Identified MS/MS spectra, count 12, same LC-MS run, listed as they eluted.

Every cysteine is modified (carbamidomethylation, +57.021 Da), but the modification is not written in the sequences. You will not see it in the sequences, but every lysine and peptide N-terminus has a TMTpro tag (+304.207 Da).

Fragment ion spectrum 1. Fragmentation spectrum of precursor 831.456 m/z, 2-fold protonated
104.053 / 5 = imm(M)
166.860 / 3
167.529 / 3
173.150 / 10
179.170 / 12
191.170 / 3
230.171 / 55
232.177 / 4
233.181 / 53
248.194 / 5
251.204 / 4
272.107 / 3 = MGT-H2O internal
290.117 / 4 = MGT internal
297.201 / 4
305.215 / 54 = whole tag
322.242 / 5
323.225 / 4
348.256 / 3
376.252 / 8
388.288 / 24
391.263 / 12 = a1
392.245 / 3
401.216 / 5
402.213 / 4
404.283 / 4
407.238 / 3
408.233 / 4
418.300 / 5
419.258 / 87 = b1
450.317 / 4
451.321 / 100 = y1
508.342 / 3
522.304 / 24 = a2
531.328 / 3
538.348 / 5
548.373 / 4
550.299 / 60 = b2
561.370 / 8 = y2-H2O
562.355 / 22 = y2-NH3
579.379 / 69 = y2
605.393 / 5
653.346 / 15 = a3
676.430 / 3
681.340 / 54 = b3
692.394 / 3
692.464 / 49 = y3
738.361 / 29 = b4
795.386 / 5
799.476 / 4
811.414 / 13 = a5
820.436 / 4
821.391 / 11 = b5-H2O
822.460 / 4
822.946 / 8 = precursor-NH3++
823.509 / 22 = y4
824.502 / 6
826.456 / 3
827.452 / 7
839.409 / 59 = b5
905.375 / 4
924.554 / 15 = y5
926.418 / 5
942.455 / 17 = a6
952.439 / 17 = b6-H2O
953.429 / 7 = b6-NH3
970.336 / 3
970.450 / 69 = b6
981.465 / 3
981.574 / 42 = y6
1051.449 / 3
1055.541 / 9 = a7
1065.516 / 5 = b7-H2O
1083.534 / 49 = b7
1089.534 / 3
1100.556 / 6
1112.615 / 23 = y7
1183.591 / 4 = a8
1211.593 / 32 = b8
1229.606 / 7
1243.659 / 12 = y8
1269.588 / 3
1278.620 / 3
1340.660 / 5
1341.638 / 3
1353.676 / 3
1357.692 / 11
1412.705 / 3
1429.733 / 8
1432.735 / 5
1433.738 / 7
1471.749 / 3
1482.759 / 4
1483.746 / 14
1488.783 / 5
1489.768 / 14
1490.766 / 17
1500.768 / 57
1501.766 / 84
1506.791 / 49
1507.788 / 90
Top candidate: NMMGTMIQK [near certain]

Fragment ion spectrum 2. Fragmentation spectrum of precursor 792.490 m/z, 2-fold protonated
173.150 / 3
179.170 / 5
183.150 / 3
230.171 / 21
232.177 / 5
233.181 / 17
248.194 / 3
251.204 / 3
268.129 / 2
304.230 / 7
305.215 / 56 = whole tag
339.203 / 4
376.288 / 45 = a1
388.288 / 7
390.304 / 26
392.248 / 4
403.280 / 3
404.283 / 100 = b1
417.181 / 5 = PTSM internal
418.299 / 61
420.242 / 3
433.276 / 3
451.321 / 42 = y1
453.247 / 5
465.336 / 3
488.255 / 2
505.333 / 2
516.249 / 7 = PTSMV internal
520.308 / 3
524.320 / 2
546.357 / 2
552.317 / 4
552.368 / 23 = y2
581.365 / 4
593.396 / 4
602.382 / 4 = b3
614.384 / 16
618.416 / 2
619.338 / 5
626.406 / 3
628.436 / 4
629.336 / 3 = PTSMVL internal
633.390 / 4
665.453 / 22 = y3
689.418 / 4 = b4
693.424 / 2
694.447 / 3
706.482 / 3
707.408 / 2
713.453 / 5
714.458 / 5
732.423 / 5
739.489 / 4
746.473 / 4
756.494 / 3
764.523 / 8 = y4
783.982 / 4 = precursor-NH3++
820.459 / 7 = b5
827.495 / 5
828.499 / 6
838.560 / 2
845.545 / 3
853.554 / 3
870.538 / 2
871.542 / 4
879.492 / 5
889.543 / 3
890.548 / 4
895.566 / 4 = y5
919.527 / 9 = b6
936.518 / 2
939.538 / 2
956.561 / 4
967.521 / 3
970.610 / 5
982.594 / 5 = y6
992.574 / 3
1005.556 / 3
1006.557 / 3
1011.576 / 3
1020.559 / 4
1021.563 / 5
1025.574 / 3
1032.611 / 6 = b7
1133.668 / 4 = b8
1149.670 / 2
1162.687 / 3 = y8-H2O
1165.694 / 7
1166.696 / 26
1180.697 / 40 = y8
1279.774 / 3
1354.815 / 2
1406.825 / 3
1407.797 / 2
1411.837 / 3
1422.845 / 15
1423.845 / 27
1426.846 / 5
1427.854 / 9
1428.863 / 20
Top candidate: VPTSMVLTK [near certain]

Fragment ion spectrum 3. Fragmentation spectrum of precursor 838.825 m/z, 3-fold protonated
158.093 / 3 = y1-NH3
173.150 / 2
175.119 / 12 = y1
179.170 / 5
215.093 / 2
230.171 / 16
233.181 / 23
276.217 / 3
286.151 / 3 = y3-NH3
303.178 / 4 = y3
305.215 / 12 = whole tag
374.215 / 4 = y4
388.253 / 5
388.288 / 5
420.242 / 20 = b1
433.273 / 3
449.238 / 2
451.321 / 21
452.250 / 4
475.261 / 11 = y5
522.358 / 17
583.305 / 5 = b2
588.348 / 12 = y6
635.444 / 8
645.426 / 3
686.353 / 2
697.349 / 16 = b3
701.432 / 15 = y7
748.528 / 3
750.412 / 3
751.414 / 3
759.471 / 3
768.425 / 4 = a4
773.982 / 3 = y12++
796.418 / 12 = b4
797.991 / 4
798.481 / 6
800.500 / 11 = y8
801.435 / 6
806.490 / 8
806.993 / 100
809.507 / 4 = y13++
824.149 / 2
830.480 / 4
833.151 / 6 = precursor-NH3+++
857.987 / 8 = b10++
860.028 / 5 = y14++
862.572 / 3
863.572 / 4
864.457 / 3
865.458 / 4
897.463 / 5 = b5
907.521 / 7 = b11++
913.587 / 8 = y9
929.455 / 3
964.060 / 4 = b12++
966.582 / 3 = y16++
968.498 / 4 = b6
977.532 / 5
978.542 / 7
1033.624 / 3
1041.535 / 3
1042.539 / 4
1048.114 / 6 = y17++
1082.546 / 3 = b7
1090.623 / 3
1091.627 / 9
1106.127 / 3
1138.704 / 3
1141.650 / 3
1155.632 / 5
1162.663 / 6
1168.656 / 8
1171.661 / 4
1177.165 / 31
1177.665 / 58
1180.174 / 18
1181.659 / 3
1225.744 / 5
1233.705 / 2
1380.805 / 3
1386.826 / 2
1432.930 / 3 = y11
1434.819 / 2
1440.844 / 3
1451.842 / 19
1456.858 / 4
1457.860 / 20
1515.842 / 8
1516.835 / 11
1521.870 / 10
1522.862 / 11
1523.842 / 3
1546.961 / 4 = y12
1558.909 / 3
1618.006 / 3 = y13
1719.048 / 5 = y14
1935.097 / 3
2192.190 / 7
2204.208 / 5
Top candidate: DYNVTANSKLVIITAGAR [near certain]
Another precursor seems to contribute: M(ox)SFQNLLAK, 2+, precursor 838.49. Ions: y1 451.321, y2 522.358, y3 635.444, b3 686.353, y4 748.528, y5 862.572, b6 1041.535

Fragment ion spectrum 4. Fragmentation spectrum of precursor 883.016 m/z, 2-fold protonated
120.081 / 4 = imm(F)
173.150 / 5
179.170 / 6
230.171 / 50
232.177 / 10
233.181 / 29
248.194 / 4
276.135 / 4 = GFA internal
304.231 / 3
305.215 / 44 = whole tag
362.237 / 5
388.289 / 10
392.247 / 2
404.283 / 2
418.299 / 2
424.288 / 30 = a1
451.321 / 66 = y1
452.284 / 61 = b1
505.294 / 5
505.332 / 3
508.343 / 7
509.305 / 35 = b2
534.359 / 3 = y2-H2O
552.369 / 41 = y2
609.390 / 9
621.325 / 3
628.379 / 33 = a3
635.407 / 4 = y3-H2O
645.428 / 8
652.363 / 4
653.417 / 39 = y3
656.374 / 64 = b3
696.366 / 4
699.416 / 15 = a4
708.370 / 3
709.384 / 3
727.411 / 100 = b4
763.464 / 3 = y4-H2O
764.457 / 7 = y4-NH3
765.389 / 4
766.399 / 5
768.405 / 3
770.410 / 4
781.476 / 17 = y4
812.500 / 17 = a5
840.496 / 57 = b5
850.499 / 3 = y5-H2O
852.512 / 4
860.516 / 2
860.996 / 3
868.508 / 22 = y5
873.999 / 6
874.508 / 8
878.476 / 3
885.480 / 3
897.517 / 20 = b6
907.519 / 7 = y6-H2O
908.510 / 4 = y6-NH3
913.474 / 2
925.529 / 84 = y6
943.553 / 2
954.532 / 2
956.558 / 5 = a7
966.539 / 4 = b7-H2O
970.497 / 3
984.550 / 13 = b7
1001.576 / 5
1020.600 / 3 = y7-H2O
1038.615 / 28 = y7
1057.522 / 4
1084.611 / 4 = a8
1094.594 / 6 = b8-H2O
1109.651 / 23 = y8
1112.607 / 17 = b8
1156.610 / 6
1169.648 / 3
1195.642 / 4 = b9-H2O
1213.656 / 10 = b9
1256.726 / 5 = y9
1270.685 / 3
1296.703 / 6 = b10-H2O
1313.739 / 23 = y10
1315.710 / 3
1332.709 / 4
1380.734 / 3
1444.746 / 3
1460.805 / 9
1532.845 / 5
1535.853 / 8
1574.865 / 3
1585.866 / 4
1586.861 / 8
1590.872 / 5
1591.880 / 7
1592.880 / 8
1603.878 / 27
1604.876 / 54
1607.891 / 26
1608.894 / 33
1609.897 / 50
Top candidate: FGFAIGSQTTK [near certain]

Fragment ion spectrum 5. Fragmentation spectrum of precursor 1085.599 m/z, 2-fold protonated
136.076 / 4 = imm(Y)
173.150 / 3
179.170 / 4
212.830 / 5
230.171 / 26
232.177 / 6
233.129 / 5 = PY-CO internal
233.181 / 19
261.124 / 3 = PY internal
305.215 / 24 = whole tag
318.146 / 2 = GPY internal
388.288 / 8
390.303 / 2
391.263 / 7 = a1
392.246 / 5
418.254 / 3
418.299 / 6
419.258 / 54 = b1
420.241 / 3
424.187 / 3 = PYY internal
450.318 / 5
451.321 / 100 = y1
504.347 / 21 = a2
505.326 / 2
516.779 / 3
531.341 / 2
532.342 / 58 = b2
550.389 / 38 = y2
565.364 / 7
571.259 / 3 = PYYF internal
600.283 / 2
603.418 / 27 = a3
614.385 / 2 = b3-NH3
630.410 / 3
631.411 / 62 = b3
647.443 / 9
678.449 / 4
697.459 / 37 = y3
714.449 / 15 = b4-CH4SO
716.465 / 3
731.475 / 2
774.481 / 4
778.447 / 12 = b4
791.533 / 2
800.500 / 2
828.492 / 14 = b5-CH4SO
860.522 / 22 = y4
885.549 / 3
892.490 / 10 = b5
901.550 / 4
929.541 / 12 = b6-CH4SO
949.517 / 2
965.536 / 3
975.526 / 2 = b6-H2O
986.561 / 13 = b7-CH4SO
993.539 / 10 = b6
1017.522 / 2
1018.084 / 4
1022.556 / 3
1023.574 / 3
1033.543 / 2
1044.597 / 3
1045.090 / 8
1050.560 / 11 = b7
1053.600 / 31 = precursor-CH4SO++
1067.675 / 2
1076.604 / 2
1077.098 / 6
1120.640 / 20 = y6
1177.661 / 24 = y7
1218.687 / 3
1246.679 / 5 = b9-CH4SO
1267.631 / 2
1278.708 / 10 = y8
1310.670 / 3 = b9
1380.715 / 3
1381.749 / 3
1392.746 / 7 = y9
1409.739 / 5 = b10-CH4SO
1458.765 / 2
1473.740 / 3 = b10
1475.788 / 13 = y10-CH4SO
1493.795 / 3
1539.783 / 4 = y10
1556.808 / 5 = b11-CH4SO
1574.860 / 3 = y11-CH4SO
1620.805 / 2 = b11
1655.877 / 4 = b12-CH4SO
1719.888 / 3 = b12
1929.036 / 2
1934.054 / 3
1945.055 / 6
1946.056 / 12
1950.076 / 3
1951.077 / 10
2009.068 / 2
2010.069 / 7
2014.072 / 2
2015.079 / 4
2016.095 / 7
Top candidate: NLVM(ox)NTGPYYFVK [near certain]

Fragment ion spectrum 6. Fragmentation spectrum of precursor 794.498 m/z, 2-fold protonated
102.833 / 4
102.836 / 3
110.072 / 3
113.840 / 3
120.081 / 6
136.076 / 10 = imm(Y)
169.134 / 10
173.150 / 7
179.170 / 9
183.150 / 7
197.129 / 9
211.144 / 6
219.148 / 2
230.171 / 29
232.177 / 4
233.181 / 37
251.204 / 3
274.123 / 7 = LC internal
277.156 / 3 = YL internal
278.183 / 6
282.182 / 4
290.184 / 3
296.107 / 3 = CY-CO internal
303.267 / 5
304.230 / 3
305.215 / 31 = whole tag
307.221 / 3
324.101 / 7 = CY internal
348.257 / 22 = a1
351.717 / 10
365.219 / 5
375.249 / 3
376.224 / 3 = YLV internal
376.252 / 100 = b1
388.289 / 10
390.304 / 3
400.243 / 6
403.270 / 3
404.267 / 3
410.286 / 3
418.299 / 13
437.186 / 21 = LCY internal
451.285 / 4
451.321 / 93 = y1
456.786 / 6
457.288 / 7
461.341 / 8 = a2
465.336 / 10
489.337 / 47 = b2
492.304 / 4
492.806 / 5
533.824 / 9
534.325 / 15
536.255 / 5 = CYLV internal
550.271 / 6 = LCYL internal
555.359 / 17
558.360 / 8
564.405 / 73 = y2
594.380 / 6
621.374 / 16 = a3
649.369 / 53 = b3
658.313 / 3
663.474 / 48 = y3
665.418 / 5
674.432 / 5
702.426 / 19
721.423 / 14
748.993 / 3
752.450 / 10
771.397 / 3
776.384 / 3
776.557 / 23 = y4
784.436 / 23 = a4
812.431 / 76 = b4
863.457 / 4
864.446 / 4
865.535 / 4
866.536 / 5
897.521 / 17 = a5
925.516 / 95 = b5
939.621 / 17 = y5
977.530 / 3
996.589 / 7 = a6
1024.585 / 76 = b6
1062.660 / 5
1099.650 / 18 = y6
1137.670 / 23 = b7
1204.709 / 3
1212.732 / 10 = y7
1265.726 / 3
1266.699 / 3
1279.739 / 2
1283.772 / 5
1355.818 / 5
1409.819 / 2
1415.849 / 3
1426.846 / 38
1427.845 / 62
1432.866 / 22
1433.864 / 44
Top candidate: ALCYLVLK [near certain]

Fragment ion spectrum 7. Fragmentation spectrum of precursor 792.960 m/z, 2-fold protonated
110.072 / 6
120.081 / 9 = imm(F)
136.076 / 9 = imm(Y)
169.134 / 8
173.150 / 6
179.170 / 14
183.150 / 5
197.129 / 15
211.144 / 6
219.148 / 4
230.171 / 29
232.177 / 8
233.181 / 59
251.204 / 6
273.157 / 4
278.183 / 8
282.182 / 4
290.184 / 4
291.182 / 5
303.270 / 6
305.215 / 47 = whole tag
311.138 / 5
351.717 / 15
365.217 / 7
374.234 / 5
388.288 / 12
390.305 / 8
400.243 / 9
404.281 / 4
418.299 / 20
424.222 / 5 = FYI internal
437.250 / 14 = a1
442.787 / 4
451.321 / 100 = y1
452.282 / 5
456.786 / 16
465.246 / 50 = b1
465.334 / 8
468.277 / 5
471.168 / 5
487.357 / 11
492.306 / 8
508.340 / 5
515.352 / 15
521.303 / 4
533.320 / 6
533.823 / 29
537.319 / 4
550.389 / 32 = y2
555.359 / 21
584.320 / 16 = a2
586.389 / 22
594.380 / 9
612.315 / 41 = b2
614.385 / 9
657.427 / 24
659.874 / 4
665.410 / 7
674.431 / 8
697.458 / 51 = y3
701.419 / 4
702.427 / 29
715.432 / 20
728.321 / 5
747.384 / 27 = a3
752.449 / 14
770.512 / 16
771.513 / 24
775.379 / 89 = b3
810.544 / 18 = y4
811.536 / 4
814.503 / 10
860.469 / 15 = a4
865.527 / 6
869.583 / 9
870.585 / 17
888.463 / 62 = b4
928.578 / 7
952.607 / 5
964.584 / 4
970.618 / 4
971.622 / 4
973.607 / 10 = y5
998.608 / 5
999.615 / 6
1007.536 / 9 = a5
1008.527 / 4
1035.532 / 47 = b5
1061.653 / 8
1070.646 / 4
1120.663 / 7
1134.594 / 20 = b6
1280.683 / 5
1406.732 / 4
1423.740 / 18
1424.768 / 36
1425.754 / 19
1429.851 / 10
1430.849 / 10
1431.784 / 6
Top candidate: CFYIFVK [near certain]

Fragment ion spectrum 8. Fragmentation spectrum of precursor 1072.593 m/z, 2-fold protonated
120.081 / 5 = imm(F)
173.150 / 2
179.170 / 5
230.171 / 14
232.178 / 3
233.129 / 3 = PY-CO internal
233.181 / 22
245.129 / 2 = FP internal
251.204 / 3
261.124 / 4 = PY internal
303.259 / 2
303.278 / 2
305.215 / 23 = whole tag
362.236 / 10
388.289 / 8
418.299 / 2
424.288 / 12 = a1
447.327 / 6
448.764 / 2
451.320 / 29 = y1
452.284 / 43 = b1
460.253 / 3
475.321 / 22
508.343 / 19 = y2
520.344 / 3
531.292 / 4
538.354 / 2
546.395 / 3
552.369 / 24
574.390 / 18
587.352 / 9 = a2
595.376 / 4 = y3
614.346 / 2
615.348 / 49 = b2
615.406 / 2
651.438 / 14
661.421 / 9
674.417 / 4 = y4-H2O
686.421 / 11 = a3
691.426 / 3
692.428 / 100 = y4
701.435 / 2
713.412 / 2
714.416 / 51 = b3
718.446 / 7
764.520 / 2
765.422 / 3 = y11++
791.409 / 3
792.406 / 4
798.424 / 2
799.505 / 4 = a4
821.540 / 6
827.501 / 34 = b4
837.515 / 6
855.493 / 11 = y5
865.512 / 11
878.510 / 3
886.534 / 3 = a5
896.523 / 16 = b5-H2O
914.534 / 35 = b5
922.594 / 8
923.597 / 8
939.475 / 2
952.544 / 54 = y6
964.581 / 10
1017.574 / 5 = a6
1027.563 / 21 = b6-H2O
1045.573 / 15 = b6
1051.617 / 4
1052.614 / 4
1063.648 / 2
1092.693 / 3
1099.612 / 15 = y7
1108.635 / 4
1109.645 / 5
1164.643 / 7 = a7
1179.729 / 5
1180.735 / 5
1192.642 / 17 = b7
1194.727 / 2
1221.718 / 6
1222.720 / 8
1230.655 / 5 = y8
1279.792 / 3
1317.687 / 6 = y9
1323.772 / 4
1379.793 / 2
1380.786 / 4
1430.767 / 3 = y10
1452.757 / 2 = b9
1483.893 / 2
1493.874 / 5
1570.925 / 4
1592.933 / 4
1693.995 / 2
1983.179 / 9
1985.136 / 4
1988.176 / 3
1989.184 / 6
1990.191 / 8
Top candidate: FYVLSMFPYPSGK [near certain]

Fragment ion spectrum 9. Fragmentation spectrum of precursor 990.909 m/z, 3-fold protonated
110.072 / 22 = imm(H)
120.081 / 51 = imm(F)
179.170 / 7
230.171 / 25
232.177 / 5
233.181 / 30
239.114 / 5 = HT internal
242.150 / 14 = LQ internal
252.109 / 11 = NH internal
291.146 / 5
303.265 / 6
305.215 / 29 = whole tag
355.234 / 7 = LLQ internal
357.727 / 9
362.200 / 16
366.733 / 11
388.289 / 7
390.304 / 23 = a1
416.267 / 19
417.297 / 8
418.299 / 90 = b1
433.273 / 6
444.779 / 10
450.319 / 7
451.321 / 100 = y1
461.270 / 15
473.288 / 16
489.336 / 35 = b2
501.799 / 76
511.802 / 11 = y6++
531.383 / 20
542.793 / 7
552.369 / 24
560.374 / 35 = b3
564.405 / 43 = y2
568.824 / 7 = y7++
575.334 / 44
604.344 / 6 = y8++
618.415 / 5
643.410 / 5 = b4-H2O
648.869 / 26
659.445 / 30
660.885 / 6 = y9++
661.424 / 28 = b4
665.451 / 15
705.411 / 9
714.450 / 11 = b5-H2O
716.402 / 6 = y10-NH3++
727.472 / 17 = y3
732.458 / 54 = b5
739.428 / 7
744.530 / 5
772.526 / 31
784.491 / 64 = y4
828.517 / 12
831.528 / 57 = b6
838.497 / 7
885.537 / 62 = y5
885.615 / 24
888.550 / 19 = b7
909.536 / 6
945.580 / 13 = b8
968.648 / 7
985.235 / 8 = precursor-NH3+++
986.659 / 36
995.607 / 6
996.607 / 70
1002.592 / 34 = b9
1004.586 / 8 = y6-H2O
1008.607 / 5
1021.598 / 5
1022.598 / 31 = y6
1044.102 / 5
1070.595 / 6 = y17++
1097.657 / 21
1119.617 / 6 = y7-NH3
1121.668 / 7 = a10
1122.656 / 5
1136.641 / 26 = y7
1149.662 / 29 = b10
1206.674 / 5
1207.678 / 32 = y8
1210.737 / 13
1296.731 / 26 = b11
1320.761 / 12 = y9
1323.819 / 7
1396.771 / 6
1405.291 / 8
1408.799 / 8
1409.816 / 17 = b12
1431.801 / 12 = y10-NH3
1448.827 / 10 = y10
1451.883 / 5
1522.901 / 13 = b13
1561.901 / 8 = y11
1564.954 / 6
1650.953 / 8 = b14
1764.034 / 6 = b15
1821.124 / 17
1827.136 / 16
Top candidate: LAATAVGGGFFLLQLANHTGYIK [near certain]

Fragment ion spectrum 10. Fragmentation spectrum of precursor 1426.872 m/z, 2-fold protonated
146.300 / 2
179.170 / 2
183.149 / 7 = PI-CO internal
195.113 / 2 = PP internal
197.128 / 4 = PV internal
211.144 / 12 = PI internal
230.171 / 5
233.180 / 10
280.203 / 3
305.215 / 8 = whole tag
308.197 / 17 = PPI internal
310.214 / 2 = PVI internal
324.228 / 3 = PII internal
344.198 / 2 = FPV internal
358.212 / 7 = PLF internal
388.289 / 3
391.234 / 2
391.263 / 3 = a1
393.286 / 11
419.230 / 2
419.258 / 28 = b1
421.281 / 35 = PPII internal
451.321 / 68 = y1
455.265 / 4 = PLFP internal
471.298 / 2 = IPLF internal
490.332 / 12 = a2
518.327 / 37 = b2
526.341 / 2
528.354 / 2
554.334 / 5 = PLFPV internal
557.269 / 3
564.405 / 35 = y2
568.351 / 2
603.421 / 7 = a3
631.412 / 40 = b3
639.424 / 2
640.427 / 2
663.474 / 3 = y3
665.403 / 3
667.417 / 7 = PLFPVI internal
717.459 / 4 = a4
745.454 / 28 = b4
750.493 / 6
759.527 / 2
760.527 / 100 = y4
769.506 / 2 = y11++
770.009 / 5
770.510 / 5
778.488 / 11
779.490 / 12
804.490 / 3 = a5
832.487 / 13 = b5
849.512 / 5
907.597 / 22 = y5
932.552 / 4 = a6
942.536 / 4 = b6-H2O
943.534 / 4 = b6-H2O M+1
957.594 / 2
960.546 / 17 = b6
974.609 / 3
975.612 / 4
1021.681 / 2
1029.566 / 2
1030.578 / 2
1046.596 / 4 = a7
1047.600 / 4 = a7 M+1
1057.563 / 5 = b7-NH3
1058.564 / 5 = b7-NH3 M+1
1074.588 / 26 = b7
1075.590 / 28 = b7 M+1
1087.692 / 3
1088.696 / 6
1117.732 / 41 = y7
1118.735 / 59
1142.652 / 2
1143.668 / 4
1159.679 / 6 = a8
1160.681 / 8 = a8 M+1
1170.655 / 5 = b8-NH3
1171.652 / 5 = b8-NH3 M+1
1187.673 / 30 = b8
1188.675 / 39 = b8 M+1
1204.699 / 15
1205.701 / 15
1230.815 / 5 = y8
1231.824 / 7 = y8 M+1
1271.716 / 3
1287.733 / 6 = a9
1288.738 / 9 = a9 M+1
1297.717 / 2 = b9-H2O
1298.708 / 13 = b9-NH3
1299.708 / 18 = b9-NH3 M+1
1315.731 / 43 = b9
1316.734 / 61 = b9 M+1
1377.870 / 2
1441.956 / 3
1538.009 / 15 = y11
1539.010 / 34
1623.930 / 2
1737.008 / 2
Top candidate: NVLNSQNLQPPIIPLFPVIK [near certain]

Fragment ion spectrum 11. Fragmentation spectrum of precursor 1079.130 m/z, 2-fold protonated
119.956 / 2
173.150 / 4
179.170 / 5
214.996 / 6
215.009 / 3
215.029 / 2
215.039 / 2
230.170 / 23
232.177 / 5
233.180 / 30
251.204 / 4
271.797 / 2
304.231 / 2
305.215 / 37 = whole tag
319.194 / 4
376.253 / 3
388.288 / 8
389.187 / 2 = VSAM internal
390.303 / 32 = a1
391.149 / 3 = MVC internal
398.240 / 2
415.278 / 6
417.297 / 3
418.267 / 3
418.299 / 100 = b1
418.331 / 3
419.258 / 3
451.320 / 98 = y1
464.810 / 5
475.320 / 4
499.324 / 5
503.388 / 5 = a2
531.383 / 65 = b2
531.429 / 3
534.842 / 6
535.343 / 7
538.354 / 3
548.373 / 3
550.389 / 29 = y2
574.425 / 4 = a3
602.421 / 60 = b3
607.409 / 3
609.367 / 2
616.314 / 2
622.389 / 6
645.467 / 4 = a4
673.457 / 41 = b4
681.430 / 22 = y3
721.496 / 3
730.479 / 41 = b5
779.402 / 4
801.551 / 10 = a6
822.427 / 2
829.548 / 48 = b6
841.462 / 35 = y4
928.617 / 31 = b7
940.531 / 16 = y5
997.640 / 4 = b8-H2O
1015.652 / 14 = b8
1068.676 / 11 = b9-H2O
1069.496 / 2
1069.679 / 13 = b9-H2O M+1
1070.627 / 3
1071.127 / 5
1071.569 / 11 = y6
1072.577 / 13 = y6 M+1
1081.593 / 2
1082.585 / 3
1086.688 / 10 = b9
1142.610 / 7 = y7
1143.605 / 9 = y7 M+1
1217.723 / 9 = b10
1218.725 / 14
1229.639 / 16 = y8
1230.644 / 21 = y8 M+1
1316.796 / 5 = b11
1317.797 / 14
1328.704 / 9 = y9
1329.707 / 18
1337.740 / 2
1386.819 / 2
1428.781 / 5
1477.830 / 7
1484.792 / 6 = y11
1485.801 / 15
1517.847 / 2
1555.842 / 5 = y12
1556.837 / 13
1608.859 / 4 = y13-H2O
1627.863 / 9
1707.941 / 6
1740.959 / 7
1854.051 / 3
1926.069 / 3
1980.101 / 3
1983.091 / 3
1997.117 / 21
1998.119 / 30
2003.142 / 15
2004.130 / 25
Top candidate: LLAAGVVSAMVCMVK [near certain]

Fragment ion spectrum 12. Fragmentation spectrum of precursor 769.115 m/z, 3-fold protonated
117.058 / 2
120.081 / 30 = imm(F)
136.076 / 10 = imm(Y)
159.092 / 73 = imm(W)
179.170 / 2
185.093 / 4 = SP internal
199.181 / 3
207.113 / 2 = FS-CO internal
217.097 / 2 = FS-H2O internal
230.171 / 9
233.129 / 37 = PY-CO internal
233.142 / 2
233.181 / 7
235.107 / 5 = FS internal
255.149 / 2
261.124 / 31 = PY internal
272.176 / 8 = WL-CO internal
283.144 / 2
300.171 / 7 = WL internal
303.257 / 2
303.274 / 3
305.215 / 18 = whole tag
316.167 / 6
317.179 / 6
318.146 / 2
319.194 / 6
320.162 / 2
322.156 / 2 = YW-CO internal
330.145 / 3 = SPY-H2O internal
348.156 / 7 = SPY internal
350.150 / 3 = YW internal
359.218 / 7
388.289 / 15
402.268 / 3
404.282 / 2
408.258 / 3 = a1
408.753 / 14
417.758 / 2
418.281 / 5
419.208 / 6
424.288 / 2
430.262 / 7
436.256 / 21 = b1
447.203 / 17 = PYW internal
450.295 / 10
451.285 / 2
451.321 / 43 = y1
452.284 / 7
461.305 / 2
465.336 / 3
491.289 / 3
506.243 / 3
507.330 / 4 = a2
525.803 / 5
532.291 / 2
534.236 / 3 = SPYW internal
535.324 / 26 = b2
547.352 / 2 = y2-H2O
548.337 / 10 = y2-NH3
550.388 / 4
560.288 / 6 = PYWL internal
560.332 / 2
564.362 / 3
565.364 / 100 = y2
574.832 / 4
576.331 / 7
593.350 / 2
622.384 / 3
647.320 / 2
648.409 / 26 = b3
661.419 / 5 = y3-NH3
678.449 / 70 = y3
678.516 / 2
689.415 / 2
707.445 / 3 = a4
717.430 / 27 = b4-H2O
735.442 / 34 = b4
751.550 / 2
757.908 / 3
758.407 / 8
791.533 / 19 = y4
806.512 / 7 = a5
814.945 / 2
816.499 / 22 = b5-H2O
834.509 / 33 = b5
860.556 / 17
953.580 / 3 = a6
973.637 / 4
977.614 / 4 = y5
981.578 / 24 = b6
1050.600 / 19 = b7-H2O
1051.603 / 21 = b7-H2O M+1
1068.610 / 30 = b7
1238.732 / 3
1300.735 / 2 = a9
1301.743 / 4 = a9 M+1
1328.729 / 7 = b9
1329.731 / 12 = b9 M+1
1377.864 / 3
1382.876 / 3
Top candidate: MVLSVFSPYWLINK [near certain]

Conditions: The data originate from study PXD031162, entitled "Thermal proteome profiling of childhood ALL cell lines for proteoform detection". The sample analysed here came from Homo sapiens. Sample details: material: cells; health: childhood B cell precursor acute lymphoblastic leukemia; extract: soluble protein after heat treatment; fraction: 56. The digesting enzyme was trypsin. Recorded with HCD fragmentation (instrument: Q Exactive HF).